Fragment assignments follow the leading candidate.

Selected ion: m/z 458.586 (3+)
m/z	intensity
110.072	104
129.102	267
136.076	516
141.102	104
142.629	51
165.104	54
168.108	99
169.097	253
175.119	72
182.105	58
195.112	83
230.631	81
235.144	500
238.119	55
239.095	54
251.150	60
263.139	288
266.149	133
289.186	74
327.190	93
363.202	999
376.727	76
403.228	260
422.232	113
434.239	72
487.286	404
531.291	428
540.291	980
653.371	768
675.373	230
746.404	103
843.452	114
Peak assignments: 289.186 y3, 487.286 y5, 746.404 y8, 843.452 y9, 422.232 y9²⁺, 169.097 b2, 266.149 b3, 363.202 b4, 531.291 b6, 129.102 y1-H2O, 235.144 y5-H2O²⁺, 141.102 a2, 195.112 internal PP, 434.239 internal PPAPA
Peptide call: PAPPPAPASTPTAAK
Confidence: 99%
Mods: none | Calculated monoisotopic mass: 1372.7351 Da | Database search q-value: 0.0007 | Organism: Sordaria macrospora | Observed mass: 1372.736 Da

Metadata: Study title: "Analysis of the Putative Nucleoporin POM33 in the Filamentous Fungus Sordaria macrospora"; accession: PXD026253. The sample was prepared from Sordaria macrospora. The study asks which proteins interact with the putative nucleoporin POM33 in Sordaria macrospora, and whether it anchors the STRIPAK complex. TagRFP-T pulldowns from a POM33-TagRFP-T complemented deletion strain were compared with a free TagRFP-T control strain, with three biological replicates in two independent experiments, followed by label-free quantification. Digestion protease: trypsin. The data come from Q Exactive HF. Where isotope peaks gave a fragment's charge, it was converted to its singly charged m/z.